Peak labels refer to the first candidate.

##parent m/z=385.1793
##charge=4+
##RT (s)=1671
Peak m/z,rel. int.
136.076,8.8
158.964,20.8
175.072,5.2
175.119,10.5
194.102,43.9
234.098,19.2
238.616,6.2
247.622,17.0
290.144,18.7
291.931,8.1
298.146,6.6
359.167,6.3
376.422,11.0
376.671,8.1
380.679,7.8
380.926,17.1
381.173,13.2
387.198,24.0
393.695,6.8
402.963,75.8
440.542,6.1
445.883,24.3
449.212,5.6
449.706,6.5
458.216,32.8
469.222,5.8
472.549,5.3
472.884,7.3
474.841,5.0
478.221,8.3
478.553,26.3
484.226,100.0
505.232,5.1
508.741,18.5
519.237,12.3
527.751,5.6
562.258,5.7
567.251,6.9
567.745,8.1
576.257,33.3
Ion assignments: 175.12 y1+ +R, 290.14 y2+ +D, 387.20 y3+ +P, 194.10 y3++, 393.70 y6++ +REN, 458.22 y7++ +E, 508.74 y8++ +T, 445.88 y10+++ +RY, 484.23 y11+++ +D, 359.17 b3+ +SDR, 519.24 b8++, 576.26 b9++ +N, 449.21 y7-H2O++, 449.71 y7-NH3++, 567.25 b9-H2O++, 567.75 b9-NH3++, 175.07 a2+, 380.68 p-H2O++++, 380.93 p-NH3++++, 136.08 imm. Y, 381.17 p-NH3++++ 13C
Interpretation: SDRYTERENPDR [confident]
Chemical formula: C61H96N22O25
Calculated mass: 1536.6917 Da
Precursor error: -2.3 ppm
Share of listed intensity explained: 62%
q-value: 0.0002
Stretches of unproven order: R7-E8

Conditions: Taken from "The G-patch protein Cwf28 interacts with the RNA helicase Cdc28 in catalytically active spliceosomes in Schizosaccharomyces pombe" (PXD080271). This one is from Schizosaccharomyces pombe. Peptides were generated by digestion with trypsin. The spectra come from LTQ Orbitrap Elite, and fragmentation was by HCD.